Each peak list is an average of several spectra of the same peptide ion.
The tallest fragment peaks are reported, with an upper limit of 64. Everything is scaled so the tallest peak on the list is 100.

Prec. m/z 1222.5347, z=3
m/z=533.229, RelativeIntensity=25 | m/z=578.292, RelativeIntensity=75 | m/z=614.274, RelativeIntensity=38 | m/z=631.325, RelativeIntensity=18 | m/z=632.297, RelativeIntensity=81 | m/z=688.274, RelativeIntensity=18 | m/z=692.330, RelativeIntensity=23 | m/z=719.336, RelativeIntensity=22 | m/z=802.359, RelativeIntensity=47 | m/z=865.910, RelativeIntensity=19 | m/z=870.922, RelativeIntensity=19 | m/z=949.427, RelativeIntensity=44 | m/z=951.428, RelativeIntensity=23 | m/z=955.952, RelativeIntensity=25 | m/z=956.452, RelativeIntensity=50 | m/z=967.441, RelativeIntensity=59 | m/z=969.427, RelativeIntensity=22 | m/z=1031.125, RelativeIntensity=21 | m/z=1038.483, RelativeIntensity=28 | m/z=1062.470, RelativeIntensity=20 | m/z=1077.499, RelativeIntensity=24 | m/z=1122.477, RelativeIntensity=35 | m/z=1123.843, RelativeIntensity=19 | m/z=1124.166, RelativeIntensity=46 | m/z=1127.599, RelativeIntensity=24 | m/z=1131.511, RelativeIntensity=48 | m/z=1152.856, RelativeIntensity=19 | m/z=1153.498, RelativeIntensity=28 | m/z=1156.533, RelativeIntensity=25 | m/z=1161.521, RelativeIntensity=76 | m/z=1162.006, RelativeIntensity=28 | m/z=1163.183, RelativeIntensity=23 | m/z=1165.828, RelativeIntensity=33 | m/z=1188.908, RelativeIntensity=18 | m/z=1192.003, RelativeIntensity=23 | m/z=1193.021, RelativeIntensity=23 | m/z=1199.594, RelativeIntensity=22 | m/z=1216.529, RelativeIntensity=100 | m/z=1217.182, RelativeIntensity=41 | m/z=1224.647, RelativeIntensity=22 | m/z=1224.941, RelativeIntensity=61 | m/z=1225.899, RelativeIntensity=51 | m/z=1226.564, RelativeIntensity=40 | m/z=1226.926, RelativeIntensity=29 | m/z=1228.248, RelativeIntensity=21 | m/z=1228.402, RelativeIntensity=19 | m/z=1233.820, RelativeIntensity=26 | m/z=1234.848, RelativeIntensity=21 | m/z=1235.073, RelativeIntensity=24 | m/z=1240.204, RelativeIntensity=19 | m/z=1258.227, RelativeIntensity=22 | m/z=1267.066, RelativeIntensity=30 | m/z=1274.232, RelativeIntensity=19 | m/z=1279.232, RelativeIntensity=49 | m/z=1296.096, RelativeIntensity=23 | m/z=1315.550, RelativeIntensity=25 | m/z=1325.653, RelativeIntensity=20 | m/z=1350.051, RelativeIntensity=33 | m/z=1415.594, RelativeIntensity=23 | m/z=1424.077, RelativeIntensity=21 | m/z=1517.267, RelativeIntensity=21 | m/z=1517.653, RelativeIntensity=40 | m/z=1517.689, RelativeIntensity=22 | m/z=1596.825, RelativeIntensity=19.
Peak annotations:
- 631.33: y5
- 969.43: y17²⁺
- 1350.05: y24²⁺
- 1517.65: y27²⁺ +STF
- 533.23: b6
- 632.30: b7 +V
- 719.34: b8 +S
- 967.44: b10 +TF
- 1038.48: b11 +A
- 1153.50: b12 +D
- 1122.48: y10-H2O
- 692.33: y12-NH3²⁺
- 614.27: b7-H2O
- 802.36: b9-H2O
- 949.43: b10-H2O
- 1216.53: parent-H2O³⁺
Candidate: ATGATMVSTFADMEGEETFDSSFLGHADEVVEER
Probability: 60%

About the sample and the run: The biological material was derived from Zea mays. Precursors were fragmented using CID.